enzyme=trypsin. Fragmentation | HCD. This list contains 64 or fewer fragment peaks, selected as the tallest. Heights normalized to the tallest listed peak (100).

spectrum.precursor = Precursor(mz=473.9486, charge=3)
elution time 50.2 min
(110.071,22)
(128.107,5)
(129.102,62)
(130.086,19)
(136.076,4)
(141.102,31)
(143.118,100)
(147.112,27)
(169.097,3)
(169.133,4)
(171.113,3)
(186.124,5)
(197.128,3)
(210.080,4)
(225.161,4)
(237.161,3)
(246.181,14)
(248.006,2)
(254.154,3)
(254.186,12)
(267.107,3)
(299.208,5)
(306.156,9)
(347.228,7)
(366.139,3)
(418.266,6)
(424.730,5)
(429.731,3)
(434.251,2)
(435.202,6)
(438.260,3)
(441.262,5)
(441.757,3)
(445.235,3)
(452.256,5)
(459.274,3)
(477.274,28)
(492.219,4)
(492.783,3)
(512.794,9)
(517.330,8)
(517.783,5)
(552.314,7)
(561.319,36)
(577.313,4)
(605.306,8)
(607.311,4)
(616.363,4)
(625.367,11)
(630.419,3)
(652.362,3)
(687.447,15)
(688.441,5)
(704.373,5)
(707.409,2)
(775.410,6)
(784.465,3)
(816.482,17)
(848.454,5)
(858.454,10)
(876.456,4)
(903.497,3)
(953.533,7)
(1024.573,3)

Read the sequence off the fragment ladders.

Precursor m/z 473.9486, charge 3+, neutral mass 1418.824 Da.

y ladder, starting at 19.018 for water plus a proton, read from the C-terminus:
y1 147.112: +128.094 = K
y2 246.181: +99.069 = V
y3 347.228: +101.047 = T
y4 418.266: +71.038 = A
y5 517.330: +99.064 = V
y6 630.419: +113.089 = L/I
y7 687.447: +57.028 = G
y8 816.482: +129.035 = E
y9 953.533: +137.051 = H
y10 1024.573: +71.040 = A
What is left from the last y ion to MH+: 395.26 = a gap, left open

b series, N-terminal residue first, counted from a proton (1.007):
b1 171.113: +170.106 = L/I with the terminal +57.02
b2 299.208: +128.095 = K
b? 903.497: +604.289 = a gap, left open

Joining the ladders at b 299.208 and y 1024.573: 97.06 = P

Peptide matched to the spectrum: [Carbamidomethyl]-LKPAHEGLVATVK, computed mass 1418.825 Da. The mass differences alone cannot distinguish L from I.

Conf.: 0.85
Assignments: immonium H = 110.071, y1-H2O = 129.102, y1-NH3 = 130.086, b2-H2O 2+ = 141.102, a1 = 143.118, y1 = 147.112, PA internal = 169.097, b1 = 171.113, y2 = 246.181, HE internal = 267.107, b2 = 299.208, PAH internal = 306.156, y3 = 347.228, y4 = 418.266, KPAH internal = 434.251, b8 2+ = 452.256, y9 2+ = 477.274, PAHEG internal = 492.219, b9-H2O 2+ = 492.783, y10 2+ = 512.794, y5 = 517.330, y11-H2O 2+ = 552.314, y11 2+ = 561.319, PAHEGL internal = 605.306, y12-H2O 2+ = 616.363, y12 2+ = 625.367, y6 = 630.419, y7 = 687.447, y8 = 816.482, b8 = 903.497, y9 = 953.533, y10 = 1024.573